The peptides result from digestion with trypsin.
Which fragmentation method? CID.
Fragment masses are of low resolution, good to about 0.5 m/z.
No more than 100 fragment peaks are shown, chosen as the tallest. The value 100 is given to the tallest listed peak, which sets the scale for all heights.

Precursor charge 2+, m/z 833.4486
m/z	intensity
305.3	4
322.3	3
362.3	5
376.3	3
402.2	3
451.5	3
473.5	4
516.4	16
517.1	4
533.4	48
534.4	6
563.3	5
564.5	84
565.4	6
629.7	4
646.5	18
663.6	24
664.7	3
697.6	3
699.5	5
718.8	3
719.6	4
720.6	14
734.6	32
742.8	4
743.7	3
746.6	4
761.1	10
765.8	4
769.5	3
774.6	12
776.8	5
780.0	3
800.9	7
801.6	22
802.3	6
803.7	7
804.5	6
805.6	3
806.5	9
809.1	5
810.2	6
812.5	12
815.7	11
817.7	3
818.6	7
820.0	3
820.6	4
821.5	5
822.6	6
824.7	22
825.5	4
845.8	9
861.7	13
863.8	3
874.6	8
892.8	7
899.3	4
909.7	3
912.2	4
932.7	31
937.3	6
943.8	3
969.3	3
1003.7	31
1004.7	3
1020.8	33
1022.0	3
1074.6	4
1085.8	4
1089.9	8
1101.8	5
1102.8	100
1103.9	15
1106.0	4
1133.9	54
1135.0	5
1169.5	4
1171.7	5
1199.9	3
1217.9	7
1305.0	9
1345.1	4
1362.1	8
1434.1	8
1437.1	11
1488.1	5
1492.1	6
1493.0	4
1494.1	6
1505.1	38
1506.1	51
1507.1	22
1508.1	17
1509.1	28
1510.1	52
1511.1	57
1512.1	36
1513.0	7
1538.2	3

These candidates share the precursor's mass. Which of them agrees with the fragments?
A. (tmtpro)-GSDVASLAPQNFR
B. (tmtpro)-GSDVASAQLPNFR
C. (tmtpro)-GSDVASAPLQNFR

B, i.e. (tmtpro)-GSDVASAQLPNFR. The b and y ion matches total 14 for A, 20 for B and 16 for C.

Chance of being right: 0.99
Peak assignments: y10 1102.8; b3 564.5; b9 1133.9; y4 533.4; b8 1020.8; b5 734.6; y9 1003.7; y8 932.7; b4 663.6; precursor-H2O^2 824.7; y5 646.5; y4-NH3 516.4; y10 isotope 1103.9; y6 774.6; y12 1305.0; y7 845.8; b7-H2O 874.6; b7 892.8; b6-H2O 803.7; y11 1217.9; b3 isotope 565.4; y4 isotope 534.4; b6 821.5; b9 isotope 1135.0; b1 362.3; y2-NH3 305.3; y10-NH3 1085.8; b8 isotope 1022.0; y9 isotope 1004.7; y2 322.3; b4 isotope 664.7; y11-H2O 1199.9